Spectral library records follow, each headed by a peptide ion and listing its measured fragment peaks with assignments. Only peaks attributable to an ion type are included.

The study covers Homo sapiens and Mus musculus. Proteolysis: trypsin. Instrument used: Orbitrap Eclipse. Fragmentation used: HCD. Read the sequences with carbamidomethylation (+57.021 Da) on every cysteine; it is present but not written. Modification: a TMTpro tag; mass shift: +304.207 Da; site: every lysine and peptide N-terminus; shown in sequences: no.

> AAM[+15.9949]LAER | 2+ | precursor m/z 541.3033
158.092 (6) "y1-NH3"
175.119 (33) "y1"
287.135 (4) "y2-NH3"
305.215 (4) "whole tag"
348.257 (4) "a1"
358.172 (5) "y3-NH3"
375.199 (4) "y3"
376.252 (8) "b1"
447.289 (13) "b2"
488.283 (8) "y4"
509.304 (100) "prec-CH4SO++"
530.326 (13) "b3-CH4SO"
594.324 (9) "b3"
642.357 (4) "y6-CH4SO"
643.410 (12) "b4-CH4SO"
707.408 (4) "b4"
714.447 (8) "b5-CH4SO"
843.487 (3) "b6-CH4SO"
Estimated confidence: 99%

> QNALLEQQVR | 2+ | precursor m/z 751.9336
158.092 (31) "y1-NH3"
175.119 (94) "y1"
299.172 (30) "int(NAL)"
305.215 (36) "whole tag"
402.247 (19) "y3"
405.279 (18) "a1"
433.273 (41) "b1"
530.305 (100) "y4"
547.317 (37) "b2"
618.354 (81) "b3"
731.438 (85) "b4"
772.430 (21) "y6"
844.522 (28) "b5"
885.515 (29) "y7"
956.552 (38) "y8"
973.563 (29) "b6"
1053.566 (22) "y9-NH3"
1070.595 (53) "y9"
Estimated confidence: 99%

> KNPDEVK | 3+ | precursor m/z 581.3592
305.215 (44) "whole tag"
369.262 (13) "b1++"
426.284 (17) "b2++"
451.321 (100) "y1"
532.324 (27) "b4++"
550.389 (24) "y2"
596.845 (22) "b5++"
679.432 (34) "y3"
891.511 (63) "y5"
1005.554 (26) "y6"
Estimated confidence: 99%

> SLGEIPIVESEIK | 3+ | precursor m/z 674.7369
183.149 (24) "int(IP-CO)"
199.071 (4) "int(ES-H2O)"
201.123 (5) "int(VE-CO)"
211.144 (23) "int(IP)"
217.082 (3) "int(ES)"
229.118 (6) "int(VE)"
305.215 (6) "whole tag"
310.213 (9) "int(PIV)"
392.247 (8) "b1"
439.255 (6) "int(PIVE)"
451.320 (47) "y1"
505.331 (7) "b2"
562.352 (9) "b3"
564.404 (32) "y2"
663.399 (12) "a4"
691.394 (100) "b4"
693.446 (7) "y3"
776.483 (13) "a5"
780.478 (17) "y4"
804.478 (94) "b5"
891.510 (4) "y5-H2O"
901.530 (4) "b6"
909.520 (9) "y5"
1008.588 (6) "y6"
1014.614 (13) "b7"
Estimated confidence: 99%

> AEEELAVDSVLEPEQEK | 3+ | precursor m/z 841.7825
171.113 (4) "int(AV)"
199.108 (7) "int(EP-CO)"
227.103 (7) "int(EP)"
243.134 (4) "int(EL)"
305.215 (7) "whole tag"
355.162 (9) "int(PEQ)"
376.253 (9) "b1"
451.321 (26) "y1"
467.763 (6) "y5++"
505.296 (9) "b2"
580.364 (16) "y2"
634.338 (17) "b3"
691.396 (8) "y3-NH3"
708.423 (14) "y3"
735.386 (6) "a4"
745.370 (5) "b4-H2O"
763.381 (100) "b4"
837.465 (6) "y4"
848.469 (4) "a5"
876.465 (42) "b5"
929.492 (3) "b6-H2O"
934.518 (46) "y5"
947.502 (63) "b6"
1045.552 (5) "y6-H2O"
1046.569 (11) "b7"
1063.562 (5) "y6"
1161.598 (8) "b8"
1176.646 (5) "y7"
1230.619 (16) "b9-H2O"
1248.631 (5) "b9"
Estimated confidence: 99%